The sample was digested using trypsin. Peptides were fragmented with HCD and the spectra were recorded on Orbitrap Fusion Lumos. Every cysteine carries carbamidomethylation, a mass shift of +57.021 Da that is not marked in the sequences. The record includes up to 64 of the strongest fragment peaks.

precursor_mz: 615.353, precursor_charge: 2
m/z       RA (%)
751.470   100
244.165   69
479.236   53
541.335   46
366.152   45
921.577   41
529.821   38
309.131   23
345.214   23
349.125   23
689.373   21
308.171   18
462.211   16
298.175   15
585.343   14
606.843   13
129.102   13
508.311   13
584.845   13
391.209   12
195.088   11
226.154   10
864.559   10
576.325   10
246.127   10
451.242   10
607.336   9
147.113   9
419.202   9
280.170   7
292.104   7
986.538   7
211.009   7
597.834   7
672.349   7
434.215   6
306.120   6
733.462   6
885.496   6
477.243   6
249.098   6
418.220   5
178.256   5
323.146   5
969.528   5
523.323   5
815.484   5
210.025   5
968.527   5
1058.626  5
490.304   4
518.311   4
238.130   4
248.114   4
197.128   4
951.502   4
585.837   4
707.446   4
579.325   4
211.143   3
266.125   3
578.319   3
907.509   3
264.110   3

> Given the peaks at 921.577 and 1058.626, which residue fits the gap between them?
A gap of 137.049 fits histidine (H), residue mass 137.059.

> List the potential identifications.
[+43.0058]-QHGIPIPVTPK
Chance of being right: 85%
Alternatives: none in contention

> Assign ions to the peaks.
147.11 [y(1)], 244.17 [y(2)], 345.21 [y(3)], 541.34 [y(5)], 751.47 [y(7)], 864.56 [y(8)], 921.58 [y(9)], 1058.63 [y(10)], 529.82 [y(10)^2], 309.13 [b(2)], 366.15 [b(3)], 479.24 [b(4)], 689.37 [b(6)], 885.50 [b(8)], 986.54 [b(9)], 129.10 [y(1)-H2O], 226.15 [y(2)-H2O], 523.32 [y(5)-H2O], 733.46 [y(7)-H2O], 292.10 [b(2)-NH3], 349.13 [b(3)-NH3], 462.21 [b(4)-NH3], 672.35 [b(6)-NH3], 968.53 [b(9)-H2O], 451.24 [a(4)], 606.84 [parent-NH3^2], 195.09 [internal HG], 197.13 [internal PV], 211.14 [internal IP], 298.18 [internal PVT], 308.17 [internal HGI], 508.31 [internal PIPVT], 969.53 [b(9)-H2O 13C]

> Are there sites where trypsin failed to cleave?
No.

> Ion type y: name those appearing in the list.
y1, y2, y3, y5, y7, y8, y9 and y10.